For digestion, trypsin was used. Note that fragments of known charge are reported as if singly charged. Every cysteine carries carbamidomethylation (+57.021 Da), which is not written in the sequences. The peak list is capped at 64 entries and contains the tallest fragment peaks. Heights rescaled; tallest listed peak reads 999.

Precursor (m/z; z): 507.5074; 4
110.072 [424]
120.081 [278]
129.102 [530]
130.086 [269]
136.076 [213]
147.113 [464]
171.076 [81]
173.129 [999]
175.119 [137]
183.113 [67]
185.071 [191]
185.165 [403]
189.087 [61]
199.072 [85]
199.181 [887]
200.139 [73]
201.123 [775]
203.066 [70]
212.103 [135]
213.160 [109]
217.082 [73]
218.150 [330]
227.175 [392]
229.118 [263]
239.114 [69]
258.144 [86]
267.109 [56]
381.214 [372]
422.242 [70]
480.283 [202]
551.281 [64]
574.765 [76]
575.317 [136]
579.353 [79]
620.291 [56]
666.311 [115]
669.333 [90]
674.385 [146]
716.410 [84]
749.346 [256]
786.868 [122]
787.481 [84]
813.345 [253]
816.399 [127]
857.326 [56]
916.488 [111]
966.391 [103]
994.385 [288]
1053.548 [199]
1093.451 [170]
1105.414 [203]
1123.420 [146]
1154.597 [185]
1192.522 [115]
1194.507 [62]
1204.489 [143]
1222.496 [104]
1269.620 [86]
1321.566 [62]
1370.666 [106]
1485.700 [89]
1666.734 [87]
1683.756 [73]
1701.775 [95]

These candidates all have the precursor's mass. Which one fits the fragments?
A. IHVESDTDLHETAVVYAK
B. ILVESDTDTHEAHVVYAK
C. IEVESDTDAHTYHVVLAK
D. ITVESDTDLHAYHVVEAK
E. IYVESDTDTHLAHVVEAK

Answer: B, ILVESDTDTHEAHVVYAK. Matching the b and y ions to the spectrum gives 5 for A, 15 for B, 2 for C, 4 for D and 2 for E.

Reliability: near certain, 99%
What each peak is:
110.072 → immonium H
129.102 → y1-H2O
130.086 → y1-NH3
136.076 → immonium Y
147.113 → y1
185.165 → internal LV-CO
189.087 → internal ES-CO
199.072 → internal ES-H2O
199.181 → a2
200.139 → y2-H2O
201.123 → y2-NH3
203.066 → internal SD
213.160 → internal LV
217.082 → internal ES
218.150 → y2
227.175 → b2
229.118 → internal VE
239.114 → internal TH
267.109 → internal HE
381.214 → y3
480.283 → y4
579.353 → y5
716.410 → y6
786.868 → y14(2+)
916.488 → y8
1053.548 → y9
1154.597 → y10
1269.620 → y11
1370.666 → y12
1485.700 → y13
1683.756 → y15-H2O
1701.775 → y15